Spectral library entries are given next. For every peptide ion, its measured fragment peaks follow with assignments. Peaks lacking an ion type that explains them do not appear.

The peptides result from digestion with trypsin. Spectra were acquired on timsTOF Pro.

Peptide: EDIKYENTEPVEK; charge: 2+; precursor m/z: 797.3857
[
- 245.077 (1) b2
- 358.159 (1) b3
- 468.242 (1) b4-18
- 472.275 (11) y4
- 486.256 (2) b4
- 601.320 (1) y5
- 618.810 (7) y10^2+
- 631.305 (2) b5-18
- 649.315 (4) b5
- 675.351 (8) y11^2+
- 702.366 (1) y6
- 778.369 (4) b6
- 816.411 (4) y7
- 945.457 (7) y8
- 1108.513 (8) y9
- 1122.491 (4) b9
- 1236.612 (13) y10
- 1300.591 (2) b11-18
- 1447.660 (1) b12
- 1464.719 (4) y12
- 1593.764 (100) precursor
]
Conf.: 99%

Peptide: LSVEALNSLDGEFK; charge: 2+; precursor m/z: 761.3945
[
- 229.116 (7) VE internal
- 282.178 (6) b3-18
- 294.177 (4) y2
- 300.153 (16) VEA internal
- 316.151 (14) SVE internal
- 387.186 (14) SVEA internal
- 401.241 (5) a4
- 429.234 (8) b4
- 472.274 (10) a5
- 480.244 (26) y4
- 482.261 (27) b5-18
- 500.269 (22) b5
- 577.262 (3) y5-18
- 585.359 (6) a6
- 595.270 (27) y5
- 595.345 (3) b6-18
- 613.355 (8) b6
- 652.822 (7) y12-17^2+
- 708.357 (23) y6
- 727.397 (5) b7
- 752.883 (6) precursor-17^2+
- 753.384 (7) precursor-17^2+ isotope
- 795.388 (66) y7
- 814.427 (3) b8
- 891.414 (3) y8-18
- 892.402 (12) y8-17
- 909.428 (100) y8
- 1005.488 (7) y9-17
- 1022.512 (89) y9
- 1076.531 (3) y10-17
- 1093.550 (78) y10
- 1204.578 (11) y11-18
- 1222.595 (55) y11
- 1321.659 (29) y12
- 1408.695 (17) y13
- 1521.781 (32) precursor
]
Conf.: 99%

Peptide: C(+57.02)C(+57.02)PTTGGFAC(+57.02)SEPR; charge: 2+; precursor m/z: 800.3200
[
- 272.169 (1) y2
- 293.072 (9) a2
- 321.067 (12) b2
- 401.214 (2) y3
- 418.129 (1) b3
- 488.248 (4) y4
- 501.154 (2) b4-18
- 519.164 (3) b4
- 602.204 (4) b5-18
- 620.216 (4) b5
- 631.288 (3) y12-18^2+
- 648.278 (4) y5
- 659.233 (2) b6-18
- 719.315 (5) y6
- 734.262 (3) b7
- 866.377 (3) y7
- 923.401 (7) y8
- 980.423 (23) y9
- 1081.474 (13) y10
- 1182.520 (2) y11
- 1279.572 (100) y12
- 1439.599 (14) y13
- 1599.631 (49) precursor
]
Conf.: 99%

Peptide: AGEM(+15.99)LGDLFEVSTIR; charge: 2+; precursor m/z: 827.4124
[
- 258.105 (10) b3
- 334.106 (8) GEM(+15.99) internal
- 341.146 (4) b4-64
- 405.145 (35) b4
- 426.237 (6) y7^2+
- 447.189 (5) GEM(+15.99)L internal
- 476.284 (24) y4
- 490.230 (28) a5
- 511.246 (7) b6-64
- 518.227 (18) b5
- 557.232 (4) b6-18
- 575.251 (6) b6
- 575.351 (32) y5
- 626.278 (10) b7-64
- 672.268 (17) b7-18
- 689.848 (6) y12-18^2+
- 690.275 (24) b7
- 704.390 (56) y6
- 739.358 (7) b8-64
- 785.354 (47) b8-18
- 803.357 (8) b8
- 818.400 (10) precursor-18^2+
- 851.461 (80) y7
- 964.544 (42) y8
- 1079.570 (27) y9
- 1136.591 (100) y10
- 1249.674 (30) y11
- 1332.722 (12) y12-64
- 1396.709 (22) y12
- 1653.816 (67) precursor
]
Conf.: 99%